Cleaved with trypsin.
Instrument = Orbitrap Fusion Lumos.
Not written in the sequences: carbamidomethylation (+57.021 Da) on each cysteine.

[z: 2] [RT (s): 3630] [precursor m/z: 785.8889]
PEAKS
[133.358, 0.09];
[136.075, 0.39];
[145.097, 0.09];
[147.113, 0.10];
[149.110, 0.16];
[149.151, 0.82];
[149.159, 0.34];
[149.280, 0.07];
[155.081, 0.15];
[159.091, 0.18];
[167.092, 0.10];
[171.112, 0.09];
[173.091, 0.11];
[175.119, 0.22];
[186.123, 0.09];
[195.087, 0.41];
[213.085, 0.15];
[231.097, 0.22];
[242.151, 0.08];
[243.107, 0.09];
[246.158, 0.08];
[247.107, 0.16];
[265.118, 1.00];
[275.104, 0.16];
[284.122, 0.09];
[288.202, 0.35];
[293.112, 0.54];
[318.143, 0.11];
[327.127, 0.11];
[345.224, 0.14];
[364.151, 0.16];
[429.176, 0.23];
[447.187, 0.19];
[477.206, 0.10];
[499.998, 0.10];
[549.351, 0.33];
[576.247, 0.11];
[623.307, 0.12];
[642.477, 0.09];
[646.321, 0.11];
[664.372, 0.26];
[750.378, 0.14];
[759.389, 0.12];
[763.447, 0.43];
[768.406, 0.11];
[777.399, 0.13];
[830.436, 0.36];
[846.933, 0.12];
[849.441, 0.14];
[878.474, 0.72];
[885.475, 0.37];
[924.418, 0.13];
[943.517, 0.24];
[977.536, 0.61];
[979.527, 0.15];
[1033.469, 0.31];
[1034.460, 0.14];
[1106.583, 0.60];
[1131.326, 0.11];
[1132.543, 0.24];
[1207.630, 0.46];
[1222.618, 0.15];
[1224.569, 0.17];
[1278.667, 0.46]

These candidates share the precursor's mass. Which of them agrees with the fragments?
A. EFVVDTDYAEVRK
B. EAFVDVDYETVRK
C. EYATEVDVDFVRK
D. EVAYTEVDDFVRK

Option C. b and y ions matched to peaks: 1 for A, 1 for B, 11 for C and 4 for D.

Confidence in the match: firm
Annotation: 136.075 imm. Y, 145.097 int. AT-CO, 147.113 y1, 155.081 int. AT-H2O, 173.091 int. AT, 213.085 int. TE-H2O, 231.097 int. TE, 265.118 a2, 275.104 b2-H2O, 293.112 b2, 364.151 b3, 447.187 b4-H2O, 549.351 y4, 664.372 y5, 763.447 y6, 878.474 y7, 977.536 y8, 1106.583 y9, 1207.630 y10, 1278.667 y11